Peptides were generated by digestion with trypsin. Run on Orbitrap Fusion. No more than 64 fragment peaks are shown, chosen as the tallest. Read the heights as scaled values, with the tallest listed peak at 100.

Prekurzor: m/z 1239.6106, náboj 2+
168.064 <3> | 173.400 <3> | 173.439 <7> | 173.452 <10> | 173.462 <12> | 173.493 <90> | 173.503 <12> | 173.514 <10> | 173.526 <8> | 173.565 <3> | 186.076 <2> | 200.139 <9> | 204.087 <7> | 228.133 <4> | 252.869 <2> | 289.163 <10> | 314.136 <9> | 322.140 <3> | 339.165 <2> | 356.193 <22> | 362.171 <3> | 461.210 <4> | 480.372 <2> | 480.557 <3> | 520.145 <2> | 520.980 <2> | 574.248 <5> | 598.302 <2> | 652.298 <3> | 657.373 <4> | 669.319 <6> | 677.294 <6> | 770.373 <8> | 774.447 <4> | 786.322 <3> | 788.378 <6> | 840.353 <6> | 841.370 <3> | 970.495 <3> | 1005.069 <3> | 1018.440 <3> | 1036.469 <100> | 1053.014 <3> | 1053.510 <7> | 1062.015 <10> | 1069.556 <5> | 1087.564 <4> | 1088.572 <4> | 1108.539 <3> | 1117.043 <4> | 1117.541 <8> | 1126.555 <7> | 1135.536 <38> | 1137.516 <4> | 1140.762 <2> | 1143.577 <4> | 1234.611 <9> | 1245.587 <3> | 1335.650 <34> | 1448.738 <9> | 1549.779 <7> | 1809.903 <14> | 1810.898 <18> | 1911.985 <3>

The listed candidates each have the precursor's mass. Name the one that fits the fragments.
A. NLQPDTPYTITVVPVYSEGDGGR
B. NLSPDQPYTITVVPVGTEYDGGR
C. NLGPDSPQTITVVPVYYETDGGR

Final answer: A, NLQPDTPYTITVVPVYSEGDGGR. The b and y ions that match come to 16 for A, 3 for B and 2 for C.

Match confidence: 99%
Assigned peaks: 200.139 a2, 228.133 b2, 289.163 y3, 314.136 internal PDT, 339.165 b3-NH3, 356.193 b3, 362.171 internal TPY, 461.210 y5, 574.248 internal PDTPY, 652.298 b6-NH3, 669.319 b6, 677.294 y7, 840.353 y8, 1018.440 y10-H2O, 1036.469 y10, 1053.014 y20-H2O(2+), 1053.510 y20-NH3(2+), 1062.015 y20(2+), 1117.043 y21-H2O(2+), 1117.541 y11-H2O, 1126.555 b10-NH3, 1135.536 y11, 1143.577 b10, 1234.611 y12, 1335.650 y13, 1448.738 y14, 1549.779 y15, 1809.903 y17, 1810.898 y17 iso1